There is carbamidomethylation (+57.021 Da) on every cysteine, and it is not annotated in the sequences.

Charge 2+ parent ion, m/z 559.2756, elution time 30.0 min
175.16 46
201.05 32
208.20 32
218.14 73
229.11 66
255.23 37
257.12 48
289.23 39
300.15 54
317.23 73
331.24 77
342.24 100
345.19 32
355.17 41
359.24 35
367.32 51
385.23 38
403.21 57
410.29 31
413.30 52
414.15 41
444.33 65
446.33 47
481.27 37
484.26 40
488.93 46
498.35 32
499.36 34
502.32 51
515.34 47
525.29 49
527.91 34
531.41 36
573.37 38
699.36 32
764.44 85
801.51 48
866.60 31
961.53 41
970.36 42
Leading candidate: GVCNNAVNAAK
Confidence: 0.99
PTMs: only the fixed ones
Elemental formula: C44H76N16O16S
Calculated monoisotopic mass: 1116.5346 Da
Bonds covered: 6 of 10
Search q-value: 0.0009
Ion assignments:
- 218.14: y2
- 403.21: y4
- 502.32: y5
- 573.37: y6
- 801.51: y8
- 961.53: y9
- 481.27: y9++
- 317.23: b3
- 385.23: y4-H2O
- 289.23: y3 or a3

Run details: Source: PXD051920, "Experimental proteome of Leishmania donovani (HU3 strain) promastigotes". The biological source of the sample is Leishmania donovani. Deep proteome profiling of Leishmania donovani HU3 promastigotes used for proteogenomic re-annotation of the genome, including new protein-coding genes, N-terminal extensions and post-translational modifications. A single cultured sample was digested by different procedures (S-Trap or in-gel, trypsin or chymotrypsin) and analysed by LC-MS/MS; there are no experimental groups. Conditions of this sample: strain: HU3; material: promastigote cells; time: mid-logarithmic growth phase; medium: RPMI with 10% fetal bovine serum and hemin. Digestion: trypsin. The peptides were measured on LTQ Orbitrap Velos. Fragments were measured at unit resolution, so match them within 0.5 m/z.